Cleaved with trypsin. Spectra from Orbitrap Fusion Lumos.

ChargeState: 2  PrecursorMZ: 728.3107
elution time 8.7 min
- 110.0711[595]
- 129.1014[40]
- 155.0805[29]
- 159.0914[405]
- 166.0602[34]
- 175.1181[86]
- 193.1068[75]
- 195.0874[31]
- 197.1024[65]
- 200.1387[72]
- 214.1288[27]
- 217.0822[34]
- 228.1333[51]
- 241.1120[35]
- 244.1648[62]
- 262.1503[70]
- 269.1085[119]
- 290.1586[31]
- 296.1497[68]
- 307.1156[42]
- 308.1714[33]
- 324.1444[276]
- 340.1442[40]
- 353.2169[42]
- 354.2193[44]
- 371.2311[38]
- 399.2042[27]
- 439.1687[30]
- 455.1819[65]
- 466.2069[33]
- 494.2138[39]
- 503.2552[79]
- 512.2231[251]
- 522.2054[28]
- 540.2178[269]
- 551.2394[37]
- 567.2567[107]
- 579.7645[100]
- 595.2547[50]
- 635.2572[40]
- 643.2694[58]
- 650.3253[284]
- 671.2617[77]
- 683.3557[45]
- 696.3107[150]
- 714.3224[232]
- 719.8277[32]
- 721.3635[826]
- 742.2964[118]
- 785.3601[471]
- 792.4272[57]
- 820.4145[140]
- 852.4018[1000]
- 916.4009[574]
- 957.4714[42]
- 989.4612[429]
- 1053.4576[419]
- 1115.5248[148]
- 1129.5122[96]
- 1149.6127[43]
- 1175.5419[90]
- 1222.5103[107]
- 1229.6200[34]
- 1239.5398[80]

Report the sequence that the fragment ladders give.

From precursor m/z 728.3107 and charge 2+, the neutral mass comes to 1454.607 Da.

y series, C-terminal end first, starting from the mass of water plus a proton (19.018):
y1 175.1181: +156.1003 = R
y2 262.1503: +87.0322 = S
y4 466.2069: +204.0566 = a gap that may be G + M(+15.99) (this step gives no order)
y5 567.2567: +101.0498 = T
y6 714.3224: +147.0657 = F
y7 785.3601: +71.0377 = A
y8 916.4009: +131.0408 = M
y9 1053.4576: +137.0567 = H
y10 1239.5398: +186.0822 = W
What is left from the last y ion to MH+: 216.07 = a gap that may be D + T, or E + S (this step gives no order)

b series | from N-terminus | start H+ (1.007):
b2 217.0822: +216.0749 = a gap that may be D + T, or E + S (this step gives no order)
b4 540.2178: +323.1356 = a gap that may be H + W (this step gives no order)
b5 671.2617: +131.0439 = M
b6 742.2964: +71.0347 = A

That gives (216.0749 Da)WHMAFT(204.0566 Da)SR; these steps do not settle the rest.

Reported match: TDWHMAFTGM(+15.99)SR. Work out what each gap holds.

216.0749 = TD (calculated 216.075)
204.0566 = GM(+15.99) (calculated 204.057)
Whole peptide: calculated 1454.607 Da, measured 1454.607.

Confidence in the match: 99%
Fragment matches:
110.0711  immonium H
159.0914  immonium W
175.1181  y1
217.0822  b2
241.1120  internal-HM-CO
262.1503  y2
269.1085  internal-HM
296.1497  internal-WH-CO
324.1444  internal-WH
340.1442  internal-HMA
439.1687  internal-DWH
455.1819  internal-WHM
466.2069  y4
503.2552  y5-CH4SO
512.2231  a4
522.2054  b4-H2O
540.2178  b4
567.2567  y5
643.2694  a5
650.3253  y6-CH4SO
671.2617  b5
696.3107  y6-H2O
714.3224  y6
721.3635  y7-CH4SO
742.2964  b6
785.3601  y7
852.4018  y8-CH4SO
916.4009  y8
989.4612  y9-CH4SO
1053.4576  y9
1175.5419  y10-CH4SO
1222.5103  y10-NH3
1239.5398  y10